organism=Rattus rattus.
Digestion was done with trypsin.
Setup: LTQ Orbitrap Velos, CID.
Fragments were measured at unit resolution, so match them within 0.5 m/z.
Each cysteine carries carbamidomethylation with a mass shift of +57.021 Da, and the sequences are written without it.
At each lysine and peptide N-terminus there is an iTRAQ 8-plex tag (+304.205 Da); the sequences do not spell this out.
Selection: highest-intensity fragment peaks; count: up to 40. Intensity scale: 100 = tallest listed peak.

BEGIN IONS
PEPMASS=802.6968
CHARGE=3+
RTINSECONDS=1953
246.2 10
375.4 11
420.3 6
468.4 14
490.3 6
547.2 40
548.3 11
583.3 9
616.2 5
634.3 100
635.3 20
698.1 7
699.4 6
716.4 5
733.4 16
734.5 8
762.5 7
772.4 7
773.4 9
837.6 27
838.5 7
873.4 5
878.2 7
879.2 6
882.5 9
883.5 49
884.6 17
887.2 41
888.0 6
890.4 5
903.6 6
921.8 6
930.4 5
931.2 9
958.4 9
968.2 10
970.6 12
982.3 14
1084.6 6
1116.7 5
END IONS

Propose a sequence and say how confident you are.
YDSGGVSNGDCSLGVSGDEAR (0.99)

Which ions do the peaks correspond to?
y2+ = 246.2, y3+ = 375.4, b1+ = 468.4, y4+ = 490.3, y5+ = 547.2, y5+ isotope = 548.3, b2+ = 583.3, y6-H2O+ = 616.2, y6+ = 634.3, y6+ isotope = 635.3, a4+ = 699.4, y7-NH3+ = 716.4, y7+ = 733.4, y7+ isotope = 734.5, y15++ = 762.5, y8-H2O+ = 772.4, y8-NH3+ = 773.4, b14++ = 837.6, b15-H2O++ = 878.2, b6+ = 883.5, b6+ isotope = 884.6, b15++ = 887.2, b16++ = 930.4, b7+ = 970.6, b8+ = 1084.6, b20++ = 1116.7

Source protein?
Phosphoinositide phospholipase C (Plcl2, F1M324, Rattus norvegicus), residues 50 to 70.

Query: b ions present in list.
b1, b2, b6, b7, b8, b14, b15, b16 and b20.

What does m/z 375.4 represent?
Ion y3+ is the peak at m/z 375.4: the last 3 residues (EAR), charge 1+.